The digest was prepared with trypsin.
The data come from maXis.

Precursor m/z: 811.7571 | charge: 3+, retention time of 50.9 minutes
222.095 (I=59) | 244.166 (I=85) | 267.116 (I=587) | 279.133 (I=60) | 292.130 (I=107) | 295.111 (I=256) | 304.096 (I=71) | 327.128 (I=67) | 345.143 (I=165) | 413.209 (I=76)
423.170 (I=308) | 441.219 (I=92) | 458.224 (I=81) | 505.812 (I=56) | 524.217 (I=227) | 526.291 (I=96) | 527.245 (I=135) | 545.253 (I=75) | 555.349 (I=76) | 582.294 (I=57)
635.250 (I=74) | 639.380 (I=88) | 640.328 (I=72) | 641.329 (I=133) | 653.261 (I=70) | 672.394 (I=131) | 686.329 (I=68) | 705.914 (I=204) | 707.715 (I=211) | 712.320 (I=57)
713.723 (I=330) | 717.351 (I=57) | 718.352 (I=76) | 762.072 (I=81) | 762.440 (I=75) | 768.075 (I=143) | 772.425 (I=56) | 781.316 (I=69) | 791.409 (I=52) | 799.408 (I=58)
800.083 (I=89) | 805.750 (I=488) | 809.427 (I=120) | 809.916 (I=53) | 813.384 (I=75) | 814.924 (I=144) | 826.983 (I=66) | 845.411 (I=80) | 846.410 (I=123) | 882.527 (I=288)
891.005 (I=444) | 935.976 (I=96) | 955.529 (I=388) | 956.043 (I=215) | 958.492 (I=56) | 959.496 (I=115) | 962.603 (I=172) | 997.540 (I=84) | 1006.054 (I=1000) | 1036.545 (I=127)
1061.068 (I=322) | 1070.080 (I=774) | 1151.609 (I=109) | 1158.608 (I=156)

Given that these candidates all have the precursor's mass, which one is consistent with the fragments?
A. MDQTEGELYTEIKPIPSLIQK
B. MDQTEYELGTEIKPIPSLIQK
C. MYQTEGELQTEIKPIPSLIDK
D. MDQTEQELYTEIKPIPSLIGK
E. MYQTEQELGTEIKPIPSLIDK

Best fit: E
Matches among the b and y ions: 1 for A, 1 for B, 12 for C, 1 for D and 15 for E.

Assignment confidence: 0.99
Explained peaks: 267.116 = a2; 292.130 = internal YQ; 295.111 = b2; 423.170 = b3; 505.812 = y9++; 524.217 = b4; 526.291 = internal PSLID; 635.250 = b5-H2O; 653.261 = b5; 672.394 = y6; 705.914 = y13++; 713.723 = y19+++; 768.075 = y20+++; 781.316 = b6; 805.750 = prec-H2O+++; 826.983 = y15++; 882.527 = y8; 891.005 = y16++; 955.529 = y17++; 997.540 = y18-NH3++; 1006.054 = y18++; 1061.068 = y19-H2O++; 1070.080 = y19++; 1151.609 = y20++